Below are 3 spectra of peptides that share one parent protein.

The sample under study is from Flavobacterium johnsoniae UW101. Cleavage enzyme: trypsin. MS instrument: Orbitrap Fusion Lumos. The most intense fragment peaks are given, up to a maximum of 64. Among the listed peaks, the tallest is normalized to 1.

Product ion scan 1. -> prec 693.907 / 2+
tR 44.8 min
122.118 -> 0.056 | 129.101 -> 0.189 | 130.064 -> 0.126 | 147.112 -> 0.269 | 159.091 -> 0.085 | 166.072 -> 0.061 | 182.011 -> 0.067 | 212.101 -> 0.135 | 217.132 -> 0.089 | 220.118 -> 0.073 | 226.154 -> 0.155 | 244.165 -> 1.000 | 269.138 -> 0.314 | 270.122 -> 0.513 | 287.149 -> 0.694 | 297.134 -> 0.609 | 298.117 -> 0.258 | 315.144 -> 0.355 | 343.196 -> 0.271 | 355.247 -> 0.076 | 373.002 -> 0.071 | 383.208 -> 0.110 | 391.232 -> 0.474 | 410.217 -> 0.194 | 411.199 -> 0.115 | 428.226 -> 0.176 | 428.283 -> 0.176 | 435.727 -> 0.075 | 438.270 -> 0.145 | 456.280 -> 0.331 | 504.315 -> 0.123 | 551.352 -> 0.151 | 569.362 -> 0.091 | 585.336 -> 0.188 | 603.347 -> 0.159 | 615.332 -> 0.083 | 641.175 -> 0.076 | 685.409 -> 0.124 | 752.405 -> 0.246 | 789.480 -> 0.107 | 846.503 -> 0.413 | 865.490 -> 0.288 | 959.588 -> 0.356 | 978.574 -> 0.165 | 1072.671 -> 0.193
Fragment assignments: y1 147.112, y2 244.165, y3 391.232, y4 504.315, y7 789.480, y8 846.503, y9 959.588, y10 1072.671, b2 315.144, b3 428.226, y1-H2O 129.101, y2-H2O 226.154, b2-H2O 297.134, b2-NH3 298.117, b3-H2O 410.217, b3-NH3 411.199, b7-H2O 752.405, b8-H2O 865.490, b9-H2O 978.574, a2 287.149, int LGTA 343.196, W immonium 159.091
First choice: QWILGTAILFPK, probability 99%

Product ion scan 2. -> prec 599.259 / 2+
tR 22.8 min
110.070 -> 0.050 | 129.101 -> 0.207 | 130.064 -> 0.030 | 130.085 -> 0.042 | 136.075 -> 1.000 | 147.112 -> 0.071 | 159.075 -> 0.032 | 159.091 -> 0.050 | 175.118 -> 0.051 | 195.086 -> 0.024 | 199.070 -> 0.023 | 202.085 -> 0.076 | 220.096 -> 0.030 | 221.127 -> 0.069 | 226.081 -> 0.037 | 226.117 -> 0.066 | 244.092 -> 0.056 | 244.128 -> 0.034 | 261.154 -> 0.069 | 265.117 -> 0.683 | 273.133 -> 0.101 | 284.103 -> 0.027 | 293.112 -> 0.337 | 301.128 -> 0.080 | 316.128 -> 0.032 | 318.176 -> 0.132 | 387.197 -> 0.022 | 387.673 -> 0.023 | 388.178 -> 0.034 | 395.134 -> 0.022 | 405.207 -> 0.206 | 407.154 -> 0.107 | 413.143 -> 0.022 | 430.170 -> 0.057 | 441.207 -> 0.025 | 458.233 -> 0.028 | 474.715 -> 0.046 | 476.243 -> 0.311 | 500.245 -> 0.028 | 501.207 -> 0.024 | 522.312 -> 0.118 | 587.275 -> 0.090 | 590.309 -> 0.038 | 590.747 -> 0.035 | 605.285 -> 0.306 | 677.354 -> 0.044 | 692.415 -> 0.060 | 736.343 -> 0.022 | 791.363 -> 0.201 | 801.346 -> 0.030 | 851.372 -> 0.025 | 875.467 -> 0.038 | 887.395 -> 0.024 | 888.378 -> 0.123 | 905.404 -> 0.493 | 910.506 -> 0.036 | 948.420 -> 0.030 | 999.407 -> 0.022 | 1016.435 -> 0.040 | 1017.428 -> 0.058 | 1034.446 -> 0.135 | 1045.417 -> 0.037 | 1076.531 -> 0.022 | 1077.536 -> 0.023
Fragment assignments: y1 147.112, y2 261.154, y3 318.176, y4 405.207, y5 476.243, y6 605.285, y7 791.363, y8 905.404, y9 1034.446, b2 293.112, b3 407.154, y1-H2O 129.101, y1-NH3 130.085, y2-NH3 244.128, y4-H2O 387.197, y4-NH3 388.178, y5-H2O 458.233, y6-H2O 587.275, y7-NH3^2+ 387.673, y8-H2O 887.395, y8-NH3 888.378, y9-H2O 1016.435, y9-NH3 1017.428, a2 265.117, parent-NH3^2+ 590.747, int AS 159.075, int EN-H2O 226.081, int EN 244.092, int NW-CO 273.133, int NW 301.128, int WE 316.128, int ENW 430.170, int NWEA 501.207, Y immonium 136.075, W immonium 159.091
First choice: YENWEASGNK, probability 99%

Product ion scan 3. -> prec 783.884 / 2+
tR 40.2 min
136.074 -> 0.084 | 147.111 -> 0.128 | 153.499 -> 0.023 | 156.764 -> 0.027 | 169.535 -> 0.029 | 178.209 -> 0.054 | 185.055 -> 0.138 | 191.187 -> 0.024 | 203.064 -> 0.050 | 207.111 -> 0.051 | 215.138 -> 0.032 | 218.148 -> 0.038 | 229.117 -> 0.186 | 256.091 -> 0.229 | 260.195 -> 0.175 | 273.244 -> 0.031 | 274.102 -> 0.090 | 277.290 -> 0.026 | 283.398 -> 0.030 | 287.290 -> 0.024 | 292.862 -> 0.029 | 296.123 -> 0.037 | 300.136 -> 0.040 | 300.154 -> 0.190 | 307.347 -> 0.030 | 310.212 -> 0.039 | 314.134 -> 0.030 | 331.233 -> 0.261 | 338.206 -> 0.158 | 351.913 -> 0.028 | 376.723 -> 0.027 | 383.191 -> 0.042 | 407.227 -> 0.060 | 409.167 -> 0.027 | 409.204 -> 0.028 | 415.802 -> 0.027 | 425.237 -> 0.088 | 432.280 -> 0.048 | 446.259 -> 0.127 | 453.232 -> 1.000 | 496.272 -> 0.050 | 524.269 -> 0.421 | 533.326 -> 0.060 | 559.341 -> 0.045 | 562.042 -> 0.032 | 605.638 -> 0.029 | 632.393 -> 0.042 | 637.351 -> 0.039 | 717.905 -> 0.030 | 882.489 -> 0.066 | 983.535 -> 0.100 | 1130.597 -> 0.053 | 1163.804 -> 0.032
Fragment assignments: y1 147.111, y2 218.148, y3 331.233, y4 432.280, y5 533.326, y6 632.393, y8 882.489, y9 983.535, y10 1130.597, b2 203.064, b3 274.102, b2-H2O 185.055, b3-H2O 256.091, Y immonium 136.074
First choice: DSAYFTSYVTTLAK, probability 99%

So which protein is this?
DUF4861 domain-containing protein (Fjoh_4229, A5FC29).

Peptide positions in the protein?
YENWEASGNK (270-279), QWILGTAILFPK (345-356), DSAYFTSYVTTLAK (405-418).

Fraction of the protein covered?
Covered residues: 36/429 (8%).